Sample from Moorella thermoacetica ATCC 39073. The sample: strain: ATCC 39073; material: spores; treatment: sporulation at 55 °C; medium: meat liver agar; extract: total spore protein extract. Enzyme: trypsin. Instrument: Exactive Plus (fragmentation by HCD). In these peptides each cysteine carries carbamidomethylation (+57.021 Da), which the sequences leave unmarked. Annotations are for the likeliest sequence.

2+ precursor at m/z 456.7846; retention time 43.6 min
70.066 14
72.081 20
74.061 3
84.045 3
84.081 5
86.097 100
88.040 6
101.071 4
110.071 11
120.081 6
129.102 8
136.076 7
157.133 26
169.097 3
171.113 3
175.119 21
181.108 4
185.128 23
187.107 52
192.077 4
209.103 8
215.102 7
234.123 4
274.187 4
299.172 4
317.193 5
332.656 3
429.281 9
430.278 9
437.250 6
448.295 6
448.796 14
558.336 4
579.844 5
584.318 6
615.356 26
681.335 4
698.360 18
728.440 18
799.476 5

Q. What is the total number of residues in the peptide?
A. Residue count: 9.

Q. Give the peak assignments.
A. 175.119 [y1], 317.193 [y3], 430.278 [y4], 558.336 [y5], 615.356 [y6], 728.440 [y7], 799.476 [y8], 185.128 [b2], 157.133 [a2], 171.113 [LG internal], 299.172 [LGQ internal], 84.045 [imm Q-NH3], 86.097 [imm L/I], 101.071 [imm Q]

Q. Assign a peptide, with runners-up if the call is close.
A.
  LALGQLAAR | 99%

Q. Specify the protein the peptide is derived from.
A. UDP-N-acetylmuramoyl-L-alanyl-D-glutamate--2,6-diaminopimelate ligase (murE, Q2RK84), residues 86 to 94; the same sequence is also encoded elsewhere (other genes: 1).

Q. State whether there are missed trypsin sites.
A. No missed sites.